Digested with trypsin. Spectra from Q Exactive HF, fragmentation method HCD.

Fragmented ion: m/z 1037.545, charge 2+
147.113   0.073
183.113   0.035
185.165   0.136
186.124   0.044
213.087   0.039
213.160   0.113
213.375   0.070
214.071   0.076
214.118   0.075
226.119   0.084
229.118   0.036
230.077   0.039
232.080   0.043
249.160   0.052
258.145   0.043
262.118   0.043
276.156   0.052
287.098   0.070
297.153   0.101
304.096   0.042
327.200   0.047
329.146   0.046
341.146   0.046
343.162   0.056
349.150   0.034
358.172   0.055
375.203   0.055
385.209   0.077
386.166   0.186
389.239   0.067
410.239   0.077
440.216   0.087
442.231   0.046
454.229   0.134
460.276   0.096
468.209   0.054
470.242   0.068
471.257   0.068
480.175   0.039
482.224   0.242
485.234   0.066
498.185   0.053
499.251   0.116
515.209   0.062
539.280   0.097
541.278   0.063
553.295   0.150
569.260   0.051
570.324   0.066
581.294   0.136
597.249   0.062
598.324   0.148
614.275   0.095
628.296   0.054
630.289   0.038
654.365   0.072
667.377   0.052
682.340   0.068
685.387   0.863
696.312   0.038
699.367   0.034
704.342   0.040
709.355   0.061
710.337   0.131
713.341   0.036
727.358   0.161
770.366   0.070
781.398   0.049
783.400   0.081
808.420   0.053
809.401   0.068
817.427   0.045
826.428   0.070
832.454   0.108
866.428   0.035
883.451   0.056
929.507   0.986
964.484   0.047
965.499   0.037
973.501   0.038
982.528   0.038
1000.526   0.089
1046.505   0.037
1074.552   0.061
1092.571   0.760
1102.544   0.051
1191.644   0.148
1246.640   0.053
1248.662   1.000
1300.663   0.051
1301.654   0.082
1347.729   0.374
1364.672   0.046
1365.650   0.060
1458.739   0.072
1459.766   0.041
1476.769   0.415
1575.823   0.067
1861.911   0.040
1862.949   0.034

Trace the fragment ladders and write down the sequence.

With a charge of 2+, the precursor at m/z 1037.545 amounts to 2073.075 Da as a neutral molecule.

y series | from C-terminus | start H2O + H+ (19.018):
y1 147.113: +128.095 = K
y2 276.156: +129.043 = E
y3 389.239: +113.083 = L/I
y4 460.276: +71.037 = A
y6 685.387: +225.111 = possibly P + Q (order not shown)
y7 832.454: +147.067 = F
y8 929.507: +97.053 = P
y9 1092.571: +163.064 = Y
y10 1191.644: +99.073 = V
y11 1248.662: +57.018 = G
y12 1347.729: +99.067 = V
y13 1476.769: +129.040 = E
y14 1575.823: +99.054 = V
y? 1861.911: +286.088 = a gap, not read here
Final y -> MH+: 212.17 = possibly L/I + V (order not shown)

b series, reading in from the N-terminus, initial value a proton (1.007):
b2 213.160: +212.153 = possibly L/I + V (order not shown)
b4 385.209: +172.049 = possibly D + G (order not shown)
b5 499.251: +114.042 = N
b6 598.324: +99.073 = V
b7 727.358: +129.034 = E
b8 826.428: +99.070 = V
b9 883.451: +57.023 = G
b10 982.528: +99.077 = V

Combined: <212.153><172.049>NVEVGVYPF<225.111>ALEK. These steps give only the mass of each gap. Each L may be isoleucine.

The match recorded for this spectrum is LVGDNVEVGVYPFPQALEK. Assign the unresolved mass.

212.153: LV, 212.152 by calculation
172.049: GD, 172.048 by calculation
225.111: PQ, 225.111 by calculation
Peptide mass: 2073.078 Da (calculated).

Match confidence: 0.99
Peak labels:
- 147.113: y1
- 185.165: a2
- 186.124: internal NV-CO
- 213.160: b2
- 214.118: internal NV
- 226.119: internal PQ
- 229.118: internal VE
- 230.077: internal DN
- 258.145: y2-H2O
- 276.156: y2
- 287.098: internal GDN
- 297.153: internal PQA
- 329.146: internal DNV
- 343.162: internal NVE
- 385.209: b4
- 386.166: internal VGDN
- 389.239: y3
- 410.239: internal PQAL
- 442.231: internal NVEV
- 460.276: y4
- 470.242: internal PFPQ
- 471.257: a5
- 482.224: b5-NH3
- 499.251: b5
- 539.280: internal PQALE
- 541.278: internal PFPQA
- 570.324: y5-H2O
- 581.294: b6-NH3
- 598.324: b6
- 654.365: internal PFPQAL
- 667.377: y6-H2O
- 685.387: y6
- 699.367: a7
- 709.355: b7-H2O
- 710.337: b7-NH3
- 727.358: b7
- 808.420: b8-H2O
- 809.401: b8-NH3
- 826.428: b8
- 832.454: y7
- 866.428: b9-NH3
- 883.451: b9
- 929.507: y8
- 965.499: b10-NH3
- 982.528: b10
- 1074.552: y9-H2O
- 1092.571: y9
- 1191.644: y10
- 1248.662: y11
- 1347.729: y12
- 1476.769: y13
- 1575.823: y14
- 1861.911: y17